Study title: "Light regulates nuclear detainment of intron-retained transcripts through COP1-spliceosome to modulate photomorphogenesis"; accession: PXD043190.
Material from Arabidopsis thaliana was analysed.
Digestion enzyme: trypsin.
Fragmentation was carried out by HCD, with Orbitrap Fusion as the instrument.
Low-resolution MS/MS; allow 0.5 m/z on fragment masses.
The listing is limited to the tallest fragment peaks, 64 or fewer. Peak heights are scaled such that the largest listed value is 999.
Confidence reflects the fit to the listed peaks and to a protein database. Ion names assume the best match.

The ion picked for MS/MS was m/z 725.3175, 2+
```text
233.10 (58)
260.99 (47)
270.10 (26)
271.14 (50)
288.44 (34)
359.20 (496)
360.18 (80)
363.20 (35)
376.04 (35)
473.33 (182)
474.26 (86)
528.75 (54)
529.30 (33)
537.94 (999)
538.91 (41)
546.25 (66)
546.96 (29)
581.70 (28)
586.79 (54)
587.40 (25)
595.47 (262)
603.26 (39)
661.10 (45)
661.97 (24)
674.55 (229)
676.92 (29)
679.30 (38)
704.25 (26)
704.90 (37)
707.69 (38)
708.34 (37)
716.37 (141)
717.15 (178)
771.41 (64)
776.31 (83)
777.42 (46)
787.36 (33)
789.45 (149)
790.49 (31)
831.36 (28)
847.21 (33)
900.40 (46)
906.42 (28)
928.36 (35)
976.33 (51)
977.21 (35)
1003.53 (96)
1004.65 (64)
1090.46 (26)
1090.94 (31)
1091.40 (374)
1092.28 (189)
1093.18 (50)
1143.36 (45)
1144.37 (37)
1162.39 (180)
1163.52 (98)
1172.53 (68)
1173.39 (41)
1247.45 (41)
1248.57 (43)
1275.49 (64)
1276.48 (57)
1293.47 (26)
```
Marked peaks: y3 +AIR 359.20, y4 +D 474.26, y5 +E 603.26, y7 +DA 789.45, y8^2 +R 473.33, y9^2 +E 537.94, y10^2 +D 595.47, b2 +ME 260.99, b3 +D 376.04, b6 +ERD 776.31, b7 +A 847.21, b8 +E 976.33, b9 +D 1091.40, b10 +A 1162.39, b11 +I 1275.49, y2-18 270.10, y2-17 271.14, y7-18 771.41, y8-17 928.36, y10-17 1172.53, a2 233.10, precursor-18^2 716.37, precursor-17^2 717.15, y3 isotope 360.18, b6 isotope 777.42, y7 isotope 790.49, b8 isotope 977.21, b9 isotope 1092.28, b10 isotope 1163.52, y10-17 isotope 1173.39, b11 isotope 1276.48
Top hit: MEDERDAEDAIR (prob. 99%)
Mass error: +0.2 ppm; Explained intensity: 74%; Bonds covered: 10 of 11; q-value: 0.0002; Measured neutral mass: 1448.620 Da; Order not shown by the fragments: M1-E2